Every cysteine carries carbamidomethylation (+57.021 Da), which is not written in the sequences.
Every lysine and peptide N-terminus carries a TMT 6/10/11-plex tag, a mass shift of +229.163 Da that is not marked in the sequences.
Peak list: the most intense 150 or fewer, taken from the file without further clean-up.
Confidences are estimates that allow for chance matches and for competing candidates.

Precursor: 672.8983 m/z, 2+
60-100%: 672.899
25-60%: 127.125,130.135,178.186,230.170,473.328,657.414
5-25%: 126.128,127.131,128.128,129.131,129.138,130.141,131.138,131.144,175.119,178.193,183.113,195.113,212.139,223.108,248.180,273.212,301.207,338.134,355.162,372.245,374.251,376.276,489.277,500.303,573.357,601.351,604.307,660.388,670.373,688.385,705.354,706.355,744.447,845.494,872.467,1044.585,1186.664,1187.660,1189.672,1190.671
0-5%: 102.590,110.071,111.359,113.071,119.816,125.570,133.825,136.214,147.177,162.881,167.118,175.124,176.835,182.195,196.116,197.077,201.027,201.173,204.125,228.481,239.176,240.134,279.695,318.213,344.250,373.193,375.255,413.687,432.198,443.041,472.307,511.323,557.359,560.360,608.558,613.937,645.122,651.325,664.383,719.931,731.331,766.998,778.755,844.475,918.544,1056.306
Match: AAQTSPSPK
Confidence in the match: very strong
Competing matches: none found
Modified residues: only the fixed ones; Chemical formula: C53[13C]8H103N13[15N]2O18; Precursor mass error: +0.4 ppm; Bond coverage: 8 of 8; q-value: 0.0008; Source protein: ATP synthase F(1) complex subunit beta, mitochondrial (ATP5F1B, P06576); Residues: 47-55; Specificity: one end was not made by the enzyme
Labelled peaks: 672.899 precursor 2+; 473.328 y2; 230.170 whole tag; 130.135 reporter; 127.125 reporter; 657.414 y4; 126.128 reporter; 130.141 reporter; 127.131 reporter; 129.138 reporter; 500.303 b3; 688.385 b5; 301.207 b1; 845.494 y6; 128.128 reporter; 601.351 b4; 372.245 b2; 744.447 y5; 573.357 a4; 131.144 reporter; 273.212 a1; 131.138 reporter; 376.276 y1; 129.131 reporter; 872.467 b7; 660.388 a5; 670.373 b5-H2O; 1044.585 y8; 560.360 y3; 344.250 a2; 472.307 a3; 844.475 a7; 664.383 precursor-NH3 2+

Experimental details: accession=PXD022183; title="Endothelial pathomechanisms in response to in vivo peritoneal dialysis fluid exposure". The sample was taken from Homo sapiens. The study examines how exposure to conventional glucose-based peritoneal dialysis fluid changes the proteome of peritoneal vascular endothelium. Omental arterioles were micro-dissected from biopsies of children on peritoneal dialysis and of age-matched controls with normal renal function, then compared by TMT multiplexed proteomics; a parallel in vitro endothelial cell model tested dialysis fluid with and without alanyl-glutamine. enzyme=trypsin. Instrument: Q Exactive, HCD.